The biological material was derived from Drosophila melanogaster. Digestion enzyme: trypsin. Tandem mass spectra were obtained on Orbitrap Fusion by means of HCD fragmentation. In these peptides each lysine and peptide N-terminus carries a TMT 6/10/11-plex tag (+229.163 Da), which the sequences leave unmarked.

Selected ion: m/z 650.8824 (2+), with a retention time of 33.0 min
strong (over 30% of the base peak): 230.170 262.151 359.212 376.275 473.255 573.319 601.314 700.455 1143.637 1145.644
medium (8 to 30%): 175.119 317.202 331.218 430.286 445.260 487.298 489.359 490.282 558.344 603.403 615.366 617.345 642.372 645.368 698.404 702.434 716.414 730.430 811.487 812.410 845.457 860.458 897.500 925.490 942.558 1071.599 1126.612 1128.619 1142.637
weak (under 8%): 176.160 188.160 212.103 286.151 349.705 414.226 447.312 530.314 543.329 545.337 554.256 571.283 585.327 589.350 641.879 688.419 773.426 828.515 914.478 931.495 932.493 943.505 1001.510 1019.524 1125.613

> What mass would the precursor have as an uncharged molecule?
Multiplying (m/z − 1.00728) by 2 gives a neutral mass of 1299.750 Da.

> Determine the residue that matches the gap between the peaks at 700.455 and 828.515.
That is a gap of 128.060, so it matches glutamine (Q) (residue mass 128.059).

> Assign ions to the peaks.
y1 +K	376.275
y2 +L	489.359
y3 +N	603.403
y4 +P	700.455
y5 +Q	828.515
y6 +N	942.558
b1 +E	359.212
b2 +N	473.255
b3 +Q	601.314
b5 +PN	812.410
b6 +L	925.490
y5-NH3	811.487
a1	331.218
a2	445.260
a3	573.319
a6	897.500
precursor-H2O++	641.879
precursor-NH3++	642.372
PN internal	212.103
cleaved tag	230.170

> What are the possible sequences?
ENQPNLK
Assignment confidence: near certain
Alternatives: n/a

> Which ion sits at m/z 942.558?
m/z: 942.558 | Ion: y6 | Description: the last 6 residues (NQPNLK), charge 1+

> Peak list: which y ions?
y1, y2, y3, y4, y5 and y6.